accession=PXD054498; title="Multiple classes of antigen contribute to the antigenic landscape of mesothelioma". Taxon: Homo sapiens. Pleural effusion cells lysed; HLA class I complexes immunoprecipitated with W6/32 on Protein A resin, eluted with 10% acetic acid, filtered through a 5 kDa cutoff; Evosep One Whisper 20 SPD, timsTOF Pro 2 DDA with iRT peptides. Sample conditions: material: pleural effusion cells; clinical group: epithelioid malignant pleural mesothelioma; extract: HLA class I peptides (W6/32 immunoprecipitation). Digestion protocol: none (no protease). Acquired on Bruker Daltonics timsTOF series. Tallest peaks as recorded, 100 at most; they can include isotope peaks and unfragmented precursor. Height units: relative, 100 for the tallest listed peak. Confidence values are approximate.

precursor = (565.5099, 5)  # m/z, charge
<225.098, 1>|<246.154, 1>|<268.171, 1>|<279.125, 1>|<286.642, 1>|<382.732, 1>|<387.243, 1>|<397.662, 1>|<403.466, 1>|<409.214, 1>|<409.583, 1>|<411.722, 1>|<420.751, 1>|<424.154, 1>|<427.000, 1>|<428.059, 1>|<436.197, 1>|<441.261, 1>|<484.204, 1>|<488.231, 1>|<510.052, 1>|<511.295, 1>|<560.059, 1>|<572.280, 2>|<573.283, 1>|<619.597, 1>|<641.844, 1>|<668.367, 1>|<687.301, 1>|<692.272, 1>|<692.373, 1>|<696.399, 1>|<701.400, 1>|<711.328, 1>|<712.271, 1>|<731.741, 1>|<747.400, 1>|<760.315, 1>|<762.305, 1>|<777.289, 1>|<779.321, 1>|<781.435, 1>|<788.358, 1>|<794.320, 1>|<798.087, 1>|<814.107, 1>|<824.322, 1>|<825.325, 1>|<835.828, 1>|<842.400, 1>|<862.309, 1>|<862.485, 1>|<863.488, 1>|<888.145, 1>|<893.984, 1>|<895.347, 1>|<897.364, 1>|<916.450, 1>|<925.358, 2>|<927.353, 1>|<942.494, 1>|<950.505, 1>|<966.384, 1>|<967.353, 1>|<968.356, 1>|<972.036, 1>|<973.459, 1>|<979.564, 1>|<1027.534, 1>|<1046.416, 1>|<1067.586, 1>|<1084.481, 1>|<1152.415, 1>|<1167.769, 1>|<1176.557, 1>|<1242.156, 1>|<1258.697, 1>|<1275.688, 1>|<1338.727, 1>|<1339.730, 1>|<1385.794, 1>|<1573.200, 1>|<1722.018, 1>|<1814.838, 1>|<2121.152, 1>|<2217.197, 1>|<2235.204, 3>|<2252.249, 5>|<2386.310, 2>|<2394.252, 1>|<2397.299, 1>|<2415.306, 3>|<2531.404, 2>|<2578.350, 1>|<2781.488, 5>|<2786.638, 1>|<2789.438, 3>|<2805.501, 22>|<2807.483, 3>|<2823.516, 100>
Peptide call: FKRYQVKFRRRREGKTDYYAR
Match confidence: weak
Neutral mass: 2822.513 Da
Labelled peaks:
- 246.154: y_2
- 409.214: y_3
- 572.280: y_4
- 286.642: y_4++
- 687.301: y_5
- 788.358: y_6
- 916.450: y_7
- 973.459: y_8
- 798.087: y_18+++
- 1338.727: y_20++
- 411.722: b_6++
- 1722.018: b_12
- 2252.249: b_17
- 2415.306: b_18
- 2578.350: b_19
- 1084.481: y_9-H2O
- 696.399: b_10-H2O++
- 2235.204: b_17-NH3
- 2397.299: b_18-H2O
- 2823.516: p
- 573.283: y_4 13C